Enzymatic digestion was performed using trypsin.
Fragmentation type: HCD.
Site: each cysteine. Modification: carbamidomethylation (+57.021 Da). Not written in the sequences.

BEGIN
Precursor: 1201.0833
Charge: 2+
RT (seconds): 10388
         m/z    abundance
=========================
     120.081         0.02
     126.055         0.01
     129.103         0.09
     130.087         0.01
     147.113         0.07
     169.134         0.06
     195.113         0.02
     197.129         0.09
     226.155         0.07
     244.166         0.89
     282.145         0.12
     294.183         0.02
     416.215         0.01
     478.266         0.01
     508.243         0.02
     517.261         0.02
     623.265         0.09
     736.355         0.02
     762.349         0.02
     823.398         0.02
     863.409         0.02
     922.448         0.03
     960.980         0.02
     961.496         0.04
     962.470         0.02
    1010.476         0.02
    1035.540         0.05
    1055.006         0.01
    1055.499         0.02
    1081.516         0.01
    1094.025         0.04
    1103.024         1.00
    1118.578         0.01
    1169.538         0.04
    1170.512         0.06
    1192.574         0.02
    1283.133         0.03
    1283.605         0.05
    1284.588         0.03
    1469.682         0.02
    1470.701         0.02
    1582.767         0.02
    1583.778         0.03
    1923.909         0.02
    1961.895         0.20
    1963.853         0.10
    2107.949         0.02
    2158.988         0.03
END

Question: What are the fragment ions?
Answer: 147.113 = y1 +K; 244.166 = y2 +P; 416.215 = y4 +GD; 517.261 = y5 +T; 762.349 = y8 +SGT; 863.409 = y9 +T; 1010.476 = y10 +F; 1170.512 = y11 +C; 1283.605 = y12 +I; 1469.682 = y14 +SV; 1582.767 = y15 +L; 1923.909 = y18 +PED; 962.470 = y18²⁺; 2107.949 = y20 +PS; 1103.024 = y21²⁺ +P; 197.129 = b2 +PV; 294.183 = b3 +P; 478.266 = b5 +PS; 1118.578 = b11; 129.103 = y1-H2O; 130.087 = y1-NH3; 226.155 = y2-H2O; 1094.025 = y21-H2O²⁺; 169.134 = a2; 1192.574 = precursor-NH3²⁺; 195.113 = internal-PP; 282.145 = internal-PPS; 508.243 = internal-PPSPE; 623.265 = internal-PPSPED; 120.081 = F immonium; 1583.778 = y15 13C

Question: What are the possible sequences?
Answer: PVPPSPEDLSVICFTSGTTGDPK, probability 0.99

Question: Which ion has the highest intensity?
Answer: m/z 1103.024 is y21²⁺: the last 21 residues (PPSPEDLSVICFTSGTTGDPK), charge 2+.

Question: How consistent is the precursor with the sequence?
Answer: The calculated m/z comes out at 1201.0832, for an error of +0.1 ppm.